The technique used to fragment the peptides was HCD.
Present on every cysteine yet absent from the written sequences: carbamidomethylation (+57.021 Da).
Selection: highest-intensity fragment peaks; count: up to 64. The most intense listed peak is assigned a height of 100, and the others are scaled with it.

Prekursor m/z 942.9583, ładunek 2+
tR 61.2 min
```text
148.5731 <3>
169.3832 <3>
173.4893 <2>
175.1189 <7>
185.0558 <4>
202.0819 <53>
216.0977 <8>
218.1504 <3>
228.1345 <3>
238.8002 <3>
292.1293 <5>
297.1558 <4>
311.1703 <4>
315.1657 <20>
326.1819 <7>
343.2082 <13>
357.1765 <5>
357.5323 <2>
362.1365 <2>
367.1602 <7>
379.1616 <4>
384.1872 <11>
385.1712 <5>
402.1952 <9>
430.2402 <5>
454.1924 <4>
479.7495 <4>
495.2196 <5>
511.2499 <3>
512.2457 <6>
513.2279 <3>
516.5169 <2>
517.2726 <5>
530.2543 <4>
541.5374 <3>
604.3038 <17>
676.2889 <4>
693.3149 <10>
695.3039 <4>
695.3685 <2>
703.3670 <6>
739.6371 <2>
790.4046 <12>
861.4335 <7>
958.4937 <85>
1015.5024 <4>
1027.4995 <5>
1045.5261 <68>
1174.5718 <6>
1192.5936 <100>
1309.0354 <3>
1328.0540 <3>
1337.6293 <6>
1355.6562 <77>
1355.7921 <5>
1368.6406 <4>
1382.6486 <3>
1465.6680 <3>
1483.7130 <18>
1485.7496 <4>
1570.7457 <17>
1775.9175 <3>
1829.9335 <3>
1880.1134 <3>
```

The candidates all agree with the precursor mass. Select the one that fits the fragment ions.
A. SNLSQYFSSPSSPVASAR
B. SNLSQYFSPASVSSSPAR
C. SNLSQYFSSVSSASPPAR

Option B.

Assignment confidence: 0.99
Labelled peaks: {"y1": 175.1189, "b2-NH3": 185.0558, "b2": 202.0819, "internal-SQ": 216.0977, "internal-NL": 228.1345, "internal-QY": 292.1293, "b3-H2O": 297.1558, "b3": 315.1657, "y3-NH3": 326.1819, "y3": 343.2082, "internal-SQY": 379.1616, "b4-H2O": 384.1872, "b4-NH3": 385.1712, "b4": 402.1952, "y4": 430.2402, "y10^2": 479.7495, "internal-YFSP": 495.2196, "b5-H2O": 512.2457, "b5-NH3": 513.2279, "y5": 517.2726, "b5": 530.2543, "y6": 604.3038, "b6-NH3": 676.2889, "b6": 693.3149, "y7": 703.3670, "y8": 790.4046, "y9": 861.4335, "y10": 958.4937, "y11": 1045.5261, "y12": 1192.5936, "y13": 1355.6562, "b13": 1368.6406, "y14": 1483.7130, "y15": 1570.7457}